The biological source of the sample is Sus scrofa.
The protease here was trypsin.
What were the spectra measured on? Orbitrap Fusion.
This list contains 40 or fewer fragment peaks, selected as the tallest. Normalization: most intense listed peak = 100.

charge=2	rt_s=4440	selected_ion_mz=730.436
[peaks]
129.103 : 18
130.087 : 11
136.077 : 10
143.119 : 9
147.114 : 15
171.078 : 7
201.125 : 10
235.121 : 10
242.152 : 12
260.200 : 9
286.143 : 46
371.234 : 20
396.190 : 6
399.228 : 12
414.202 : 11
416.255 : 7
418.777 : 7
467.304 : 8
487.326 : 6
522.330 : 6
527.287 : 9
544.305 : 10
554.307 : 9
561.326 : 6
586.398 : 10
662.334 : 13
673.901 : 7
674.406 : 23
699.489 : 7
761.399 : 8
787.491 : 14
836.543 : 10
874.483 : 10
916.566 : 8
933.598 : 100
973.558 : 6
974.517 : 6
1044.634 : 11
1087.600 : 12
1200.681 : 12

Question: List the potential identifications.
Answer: IGDLQPHIVNLLK - almost certain, 99%

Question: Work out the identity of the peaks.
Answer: y1+ = 147.114; y2+ = 260.200; y4+ = 487.326; y5+ = 586.398; y6+ = 699.489; y7+ = 836.543; y7++ = 418.777; y8+ = 933.598; y8++ = 467.304; y12++ = 673.901; b3+ = 286.143; b4+ = 399.228; b5+ = 527.287; b7+ = 761.399; b8+ = 874.483; b9+ = 973.558; b10+ = 1087.600; b10++ = 544.305; b11+ = 1200.681; y1-H2O+ = 129.103; y1-NH3+ = 130.087; y8-NH3+ = 916.566; y9-NH3+ = 1044.634; a2+ = 143.119; a4+ = 371.234; int PH = 235.121; int LQ = 242.152; int GDLQ = 414.202; int PHIVNL = 674.406

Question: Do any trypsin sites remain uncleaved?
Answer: Count: 0.